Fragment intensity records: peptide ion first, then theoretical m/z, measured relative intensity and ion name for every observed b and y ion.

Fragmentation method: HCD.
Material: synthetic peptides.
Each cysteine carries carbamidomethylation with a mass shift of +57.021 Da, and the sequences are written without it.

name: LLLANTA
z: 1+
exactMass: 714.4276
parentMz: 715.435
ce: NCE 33
ms2:
- [191.103, 10, "y2"]
- [227.175, 100, "b2"]
- [340.259, 47, "b3"]
- [411.297, 9, "b4"]
- [489.267, 5, "y5"]

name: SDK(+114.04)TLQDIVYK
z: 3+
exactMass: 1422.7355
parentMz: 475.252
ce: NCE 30
ms2:
- [147.113, 34, "y1"]
- [203.066, 29, "b2"]
- [223.106, 2, "b3++"]
- [261.668, 4, "y4++"]
- [273.630, 3, "b4++"]
- [310.176, 100, "y2"]
- [330.172, 7, "b5++"]
- [383.211, 3, "y6++"]
- [394.201, 2, "b6++"]
- [409.245, 64, "y3"]
- [439.753, 3, "y7++"]
- [445.204, 21, "b3"]
- [451.714, 2, "b7++"]
- [522.329, 33, "y4"]
- [546.252, 40, "b4"]
- [611.346, 9, "y9++"]
- [637.356, 97, "y5"]
- [659.336, 23, "b5"]
- [765.414, 65, "y6"]
- [787.394, 3, "b6"]
- [878.498, 10, "y7"]
- [902.421, 10, "b7"]
- [979.546, 7, "y8"]
- [1015.505, 2, "b8"]

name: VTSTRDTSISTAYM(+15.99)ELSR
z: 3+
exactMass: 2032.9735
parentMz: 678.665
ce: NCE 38
ms2:
- [175.119, 90, "y1"]
- [201.123, 50, "b2"]
- [262.151, 38, "y2"]
- [326.160, 9, "y5++"]
- [375.235, 45, "y3"]
- [407.692, 15, "y6++"]
- [504.278, 73, "y4"]
- [651.313, 49, "y5"]
- [660.331, 12, "b6"]
- [814.376, 50, "y6"]
- [848.411, 100, "b8"]
- [885.413, 40, "y7"]
- [961.495, 32, "b9"]
- [986.461, 12, "y8"]
- [1048.527, 13, "b10"]
- [1073.493, 17, "y9"]
- [1149.575, 6, "b11"]
- [1220.612, 8, "b12"]

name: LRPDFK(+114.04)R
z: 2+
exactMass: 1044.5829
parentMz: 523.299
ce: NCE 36
ms2:
- [175.119, 28, "y1"]
- [270.192, 24, "b2"]
- [388.706, 25, "y5++"]
- [417.257, 3, "y2"]
- [466.757, 8, "y6++"]
- [482.272, 30, "b4"]
- [564.325, 44, "y3"]
- [629.341, 10, "b5"]
- [679.352, 8, "y4"]
- [776.405, 100, "y5"]
- [871.478, 7, "b6"]

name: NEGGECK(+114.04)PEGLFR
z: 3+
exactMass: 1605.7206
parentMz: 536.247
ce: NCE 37
ms2:
- [175.119, 9, "y1"]
- [244.093, 11, "b2"]
- [322.187, 5, "y2"]
- [358.136, 1, "b4"]
- [359.698, 8, "y6++"]
- [435.271, 3, "y3"]
- [480.767, 2, "y7++"]
- [487.178, 2, "b5"]
- [492.293, 30, "y4"]
- [560.782, 1, "y8++"]
- [621.336, 17, "y5"]
- [625.303, 2, "y9++"]
- [718.388, 100, "y6"]
- [960.526, 6, "y7"]
- [1120.557, 2, "y8"]

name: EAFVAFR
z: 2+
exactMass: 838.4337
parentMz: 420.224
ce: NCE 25
ms2:
- [175.119, 6, "y1"]
- [201.087, 10, "b2"]
- [246.650, 3, "y4++"]
- [320.184, 7, "y5++"]
- [322.187, 17, "y2"]
- [348.155, 3, "b3"]
- [393.224, 100, "y3"]
- [492.293, 43, "y4"]
- [639.361, 31, "y5"]
- [710.398, 3, "y6"]

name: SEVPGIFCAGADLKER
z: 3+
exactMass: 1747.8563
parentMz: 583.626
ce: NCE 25
ms2:
- [217.082, 28, "b2"]
- [316.150, 8, "b3"]
- [545.341, 1, "y4"]
- [583.309, 7, "b6"]
- [583.785, 6, "y10++"]
- [640.327, 1, "y11++"]
- [668.838, 5, "y12++"]
- [717.364, 100, "y13++"]
- [766.898, 11, "y14++"]
- [788.426, 1, "y7"]
- [859.463, 1, "y8"]
- [1019.494, 1, "y9"]
- [1166.562, 1, "y10"]